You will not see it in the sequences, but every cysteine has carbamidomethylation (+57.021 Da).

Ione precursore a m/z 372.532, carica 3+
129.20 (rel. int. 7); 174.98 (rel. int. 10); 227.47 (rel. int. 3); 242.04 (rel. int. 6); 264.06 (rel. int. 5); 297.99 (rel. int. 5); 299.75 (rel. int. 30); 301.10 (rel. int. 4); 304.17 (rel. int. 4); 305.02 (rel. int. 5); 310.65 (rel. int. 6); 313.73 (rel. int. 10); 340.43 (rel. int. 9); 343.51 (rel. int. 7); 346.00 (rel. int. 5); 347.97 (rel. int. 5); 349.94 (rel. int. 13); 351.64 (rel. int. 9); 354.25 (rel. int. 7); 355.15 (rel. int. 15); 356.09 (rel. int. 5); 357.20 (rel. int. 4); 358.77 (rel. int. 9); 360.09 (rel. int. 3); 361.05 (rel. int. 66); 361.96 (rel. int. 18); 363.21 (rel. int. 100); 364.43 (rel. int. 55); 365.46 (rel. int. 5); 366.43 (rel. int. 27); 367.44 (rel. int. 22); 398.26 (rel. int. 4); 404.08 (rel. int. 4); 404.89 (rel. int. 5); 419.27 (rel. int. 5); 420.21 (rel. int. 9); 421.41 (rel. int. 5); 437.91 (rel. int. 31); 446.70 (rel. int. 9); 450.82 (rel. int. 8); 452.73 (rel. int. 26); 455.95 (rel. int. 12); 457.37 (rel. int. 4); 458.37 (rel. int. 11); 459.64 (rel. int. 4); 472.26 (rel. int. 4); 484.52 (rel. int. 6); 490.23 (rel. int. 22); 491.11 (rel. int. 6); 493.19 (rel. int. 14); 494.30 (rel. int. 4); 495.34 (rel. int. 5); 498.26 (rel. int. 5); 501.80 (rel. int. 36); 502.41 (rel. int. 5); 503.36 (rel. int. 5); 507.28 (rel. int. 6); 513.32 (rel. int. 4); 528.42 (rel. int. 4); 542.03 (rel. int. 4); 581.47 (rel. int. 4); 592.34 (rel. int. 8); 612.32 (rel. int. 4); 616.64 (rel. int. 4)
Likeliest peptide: [Acetyl]-AQQDKLNTR
Estimated confidence: 35%
Next best: QLRDAEVER [30%]
Measured neutral mass: 1114.574 Da
Peak labels for the first candidate: 174.98 (y1) | 503.36 (y4) | 437.91 (y7++) | 501.80 (y8++) | 242.04 (b2)

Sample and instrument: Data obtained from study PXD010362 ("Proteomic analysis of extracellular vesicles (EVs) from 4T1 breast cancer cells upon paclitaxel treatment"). Sampled organism(s): Mus musculus. Experimental condition: strain: 4T1; material: extracellular vesicles; treatment: vehicle (cremophor); time: 72 h; medium: EV-depleted medium with 5% FBS. Analysis was carried out on LTQ Orbitrap Elite. MS2 resolution: low (0.5 m/z tolerance).